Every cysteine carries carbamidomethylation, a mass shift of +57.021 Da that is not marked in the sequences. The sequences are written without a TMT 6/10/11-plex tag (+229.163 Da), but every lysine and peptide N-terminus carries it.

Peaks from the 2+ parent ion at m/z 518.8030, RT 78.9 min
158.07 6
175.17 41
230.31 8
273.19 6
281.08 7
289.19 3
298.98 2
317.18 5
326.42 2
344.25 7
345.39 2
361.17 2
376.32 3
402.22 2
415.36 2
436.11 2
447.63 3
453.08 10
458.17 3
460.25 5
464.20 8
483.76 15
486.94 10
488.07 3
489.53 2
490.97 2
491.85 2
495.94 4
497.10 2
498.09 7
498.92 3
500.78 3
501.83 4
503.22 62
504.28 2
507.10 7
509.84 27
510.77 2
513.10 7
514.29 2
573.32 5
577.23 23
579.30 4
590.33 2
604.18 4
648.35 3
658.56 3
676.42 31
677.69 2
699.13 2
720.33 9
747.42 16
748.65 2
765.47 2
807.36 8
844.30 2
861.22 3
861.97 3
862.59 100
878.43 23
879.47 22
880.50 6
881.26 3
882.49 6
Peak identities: y1-NH3 = 158.07, y1 = 175.17, a1 = 289.19, b1 = 317.18, y3 = 361.17, y4 = 460.25, b2 = 464.20, precursor-H2O 2+ = 509.84, y5 = 573.32, b3 = 577.23, a4 = 648.35, b4 = 676.42, y6 = 720.33, b5 = 747.42, b6 = 862.59
What it could be: {"SFLVADR": "high"}
Mods: only the fixed ones
Formula: C44[13C]4H78N11[15N]O13
Intensity explained: 49%
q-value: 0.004
Source protein: Endoplasmin (PAPYR_2601, A0ABQ8UPP2)

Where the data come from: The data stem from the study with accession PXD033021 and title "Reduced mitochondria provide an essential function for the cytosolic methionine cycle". Sample organism: Paratrimastix pyriformis. Protein digestion was performed with trypsin. The mass spectrometer used was Orbitrap Fusion, with CID as the fragmentation method. Low-resolution MS/MS; allow 0.5 m/z on fragment masses.